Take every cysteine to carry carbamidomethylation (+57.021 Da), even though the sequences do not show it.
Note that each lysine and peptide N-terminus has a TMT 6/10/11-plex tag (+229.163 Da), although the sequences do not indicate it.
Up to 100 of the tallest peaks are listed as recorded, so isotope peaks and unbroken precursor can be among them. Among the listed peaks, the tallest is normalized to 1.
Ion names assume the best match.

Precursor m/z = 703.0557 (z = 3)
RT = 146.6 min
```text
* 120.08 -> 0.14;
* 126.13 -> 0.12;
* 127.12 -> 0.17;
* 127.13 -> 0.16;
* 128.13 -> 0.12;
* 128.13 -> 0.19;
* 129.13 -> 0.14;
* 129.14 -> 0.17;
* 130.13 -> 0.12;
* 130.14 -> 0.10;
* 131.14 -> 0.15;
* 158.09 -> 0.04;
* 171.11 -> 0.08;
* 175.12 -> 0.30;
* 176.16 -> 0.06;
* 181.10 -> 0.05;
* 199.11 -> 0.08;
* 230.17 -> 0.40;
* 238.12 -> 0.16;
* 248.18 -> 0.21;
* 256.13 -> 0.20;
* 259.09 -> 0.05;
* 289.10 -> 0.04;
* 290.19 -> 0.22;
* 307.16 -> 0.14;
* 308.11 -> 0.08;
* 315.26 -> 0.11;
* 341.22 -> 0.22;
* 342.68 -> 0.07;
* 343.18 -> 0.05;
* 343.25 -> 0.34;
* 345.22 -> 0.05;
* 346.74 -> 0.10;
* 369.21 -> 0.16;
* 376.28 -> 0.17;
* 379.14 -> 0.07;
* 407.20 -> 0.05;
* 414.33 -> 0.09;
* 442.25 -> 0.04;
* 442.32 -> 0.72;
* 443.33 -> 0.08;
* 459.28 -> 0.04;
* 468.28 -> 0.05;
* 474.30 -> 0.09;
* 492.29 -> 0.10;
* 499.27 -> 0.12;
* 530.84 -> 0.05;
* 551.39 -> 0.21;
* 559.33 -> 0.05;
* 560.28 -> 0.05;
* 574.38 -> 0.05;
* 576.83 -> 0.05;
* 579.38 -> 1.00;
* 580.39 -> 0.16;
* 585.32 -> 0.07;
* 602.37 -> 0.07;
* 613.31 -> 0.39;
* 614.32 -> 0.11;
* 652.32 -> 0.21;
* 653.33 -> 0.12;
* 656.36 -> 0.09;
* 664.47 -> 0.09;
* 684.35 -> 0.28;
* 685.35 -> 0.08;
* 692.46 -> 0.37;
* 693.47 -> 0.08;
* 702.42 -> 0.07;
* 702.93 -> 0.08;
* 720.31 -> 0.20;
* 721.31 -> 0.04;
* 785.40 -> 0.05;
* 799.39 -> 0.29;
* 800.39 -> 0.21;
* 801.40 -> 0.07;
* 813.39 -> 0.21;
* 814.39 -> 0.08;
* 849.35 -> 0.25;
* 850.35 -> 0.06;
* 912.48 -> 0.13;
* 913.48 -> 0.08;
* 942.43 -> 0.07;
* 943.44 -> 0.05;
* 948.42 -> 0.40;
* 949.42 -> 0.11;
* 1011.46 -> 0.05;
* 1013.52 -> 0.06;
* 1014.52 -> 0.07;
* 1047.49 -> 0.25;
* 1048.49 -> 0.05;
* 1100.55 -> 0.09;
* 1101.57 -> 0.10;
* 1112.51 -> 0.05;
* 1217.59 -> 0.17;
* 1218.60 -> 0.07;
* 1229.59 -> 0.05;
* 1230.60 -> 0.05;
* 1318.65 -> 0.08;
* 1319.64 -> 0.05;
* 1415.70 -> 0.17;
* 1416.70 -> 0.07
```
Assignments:
m/z 126.13: reporter
m/z 127.12: reporter
m/z 127.13: reporter
m/z 128.13: reporter
m/z 128.13: reporter
m/z 129.13: reporter
m/z 129.14: reporter
m/z 130.13: reporter
m/z 130.14: reporter
m/z 131.14: reporter
m/z 158.09: y1-NH3
m/z 171.11: int(GL)
m/z 175.12: y1
m/z 181.10: int(PT-H2O)
m/z 199.11: int(PT)
m/z 230.17: cleaved tag
m/z 238.12: int(PTG-H2O)
m/z 256.13: int(PTG)
m/z 289.10: int(CQ)
m/z 290.19: b3^2
m/z 315.26: a1
m/z 343.25: b1
m/z 346.74: b4^2
m/z 369.21: int(IPTG)
m/z 414.33: a2
m/z 442.32: b2
m/z 443.33: b2 13C
m/z 468.28: int(PTGLV)
m/z 474.30: b7^2
m/z 530.84: b8^2
m/z 551.39: a3
m/z 560.28: y4
m/z 579.38: b3
m/z 580.39: b3 13C
m/z 664.47: a4
m/z 692.46: b4
m/z 693.47: b4 13C
m/z 720.31: y5
m/z 721.31: y5 13C
m/z 849.35: y6
m/z 850.35: y6 13C
m/z 948.42: y7
m/z 949.42: y7 13C
m/z 1047.49: y8
m/z 1048.49: y8 13C
m/z 1217.59: y10
m/z 1218.60: y10 13C
m/z 1318.65: y11
m/z 1319.64: y11 13C
m/z 1415.70: y12
m/z 1416.70: y12 13C
Candidates:
#1 LVHIPTGLVVECQQER | 0.99
Modifications: only the fixed ones; Chemical formula: C89[13C]4H156N25[15N]O27S; Calculated mass: 2106.1458 Da; Mass error: -0.3 ppm; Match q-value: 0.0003; Precursor neutral mass: 2106.145 Da

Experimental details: The specimen is from Homo sapiens. Protease for the digest: trypsin. Acquired on Q Exactive with HCD.